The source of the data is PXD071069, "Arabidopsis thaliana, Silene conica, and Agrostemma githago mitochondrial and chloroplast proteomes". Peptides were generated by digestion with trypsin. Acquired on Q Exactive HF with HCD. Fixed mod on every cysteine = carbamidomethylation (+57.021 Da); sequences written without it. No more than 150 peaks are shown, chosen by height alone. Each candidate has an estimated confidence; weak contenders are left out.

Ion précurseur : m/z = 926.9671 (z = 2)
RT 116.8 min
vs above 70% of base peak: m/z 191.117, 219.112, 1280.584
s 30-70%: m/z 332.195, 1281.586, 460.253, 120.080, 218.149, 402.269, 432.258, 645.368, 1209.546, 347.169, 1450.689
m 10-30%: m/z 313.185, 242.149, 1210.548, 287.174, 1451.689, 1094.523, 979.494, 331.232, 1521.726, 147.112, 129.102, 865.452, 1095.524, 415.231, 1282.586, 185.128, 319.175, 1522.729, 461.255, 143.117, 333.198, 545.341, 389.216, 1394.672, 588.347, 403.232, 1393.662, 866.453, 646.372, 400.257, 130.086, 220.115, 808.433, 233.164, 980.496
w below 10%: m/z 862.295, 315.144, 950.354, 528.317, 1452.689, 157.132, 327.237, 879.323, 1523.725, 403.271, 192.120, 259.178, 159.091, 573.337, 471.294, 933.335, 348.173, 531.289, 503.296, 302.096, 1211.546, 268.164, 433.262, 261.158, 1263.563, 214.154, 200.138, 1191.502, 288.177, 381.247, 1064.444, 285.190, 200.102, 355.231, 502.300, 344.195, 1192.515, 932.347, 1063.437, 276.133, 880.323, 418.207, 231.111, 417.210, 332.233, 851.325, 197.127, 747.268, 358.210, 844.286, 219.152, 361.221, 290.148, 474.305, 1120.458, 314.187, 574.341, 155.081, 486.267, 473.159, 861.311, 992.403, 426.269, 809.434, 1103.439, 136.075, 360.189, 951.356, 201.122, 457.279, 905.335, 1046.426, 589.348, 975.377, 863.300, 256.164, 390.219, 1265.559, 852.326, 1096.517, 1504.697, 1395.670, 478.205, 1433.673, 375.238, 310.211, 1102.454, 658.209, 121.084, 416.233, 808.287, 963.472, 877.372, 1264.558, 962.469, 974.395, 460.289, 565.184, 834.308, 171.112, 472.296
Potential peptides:
- AFIAGIADDNGYGWAIAK (99%)
Chemical formula: C86H125N21O25
Calculated mass: 1851.9155 Da
Matched intensity: 77%
Cleavages seen: 16 of 17
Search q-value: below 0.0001
Observed mass: 1851.920 Da
Assigned peaks: [(120.08, "imm F"), (121.08, "imm F 13C"), (129.10, "y1-H2O"), (130.09, "y1-NH3"), (136.08, "imm Y"), (143.12, "internal GI-CO"), (147.11, "y1"), (157.13, "internal IA-CO"), (159.09, "imm W"), (171.11, "internal GI"), (185.13, "internal IA"), (191.12, "a2"), (192.12, "a2 13C"), (200.14, "y2-H2O"), (201.12, "y2-NH3"), (218.15, "y2"), (219.11, "b2"), (219.15, "y2 13C"), (220.12, "b2 13C"), (233.16, "internal FI-CO"), (242.15, "internal IAG"), (256.16, "internal AIA"), (261.16, "internal FI"), (302.10, "internal ADD"), (313.19, "internal AGIA"), (314.19, "internal AGIA 13C"), (315.14, "internal GWA"), (331.23, "y3"), (332.20, "b3"), (332.23, "y3 13C"), (333.20, "b3 13C"), (355.23, "internal IAGI"), (375.24, "a4"), (389.22, "internal FIAG"), (390.22, "internal FIAG 13C"), (402.27, "y4"), (403.23, "b4"), (403.27, "y4 13C"), (432.26, "a5"), (433.26, "a5 13C"), (460.25, "b5"), (461.26, "b5 13C"), (478.21, "internal YGWA"), (545.34, "a6"), (573.34, "b6"), (574.34, "b6 13C"), (588.35, "y5"), (589.35, "y5 13C"), (645.37, "y6"), (646.37, "y6 13C"), (808.43, "y7"), (809.43, "y7 13C"), (865.45, "y8"), (866.45, "y8 13C"), (962.47, "y9-NH3"), (963.47, "y9-NH3 13C"), (979.49, "y9"), (980.50, "y9 13C"), (1094.52, "y10"), (1095.52, "y10 13C"), (1209.55, "y11"), (1210.55, "y11 13C"), (1211.55, "y11 13C2"), (1263.56, "y12-NH3"), (1264.56, "y12-NH3 13C"), (1265.56, "y12-NH3 13C2"), (1280.58, "y12"), (1281.59, "y12 13C"), (1282.59, "y12 13C2"), (1393.66, "y13"), (1394.67, "y13 13C"), (1395.67, "y13 13C2"), (1433.67, "y14-NH3"), (1450.69, "y14"), (1451.69, "y14 13C"), (1452.69, "y14 13C2"), (1521.73, "y15"), (1522.73, "y15 13C"), (1523.73, "y15 13C2")]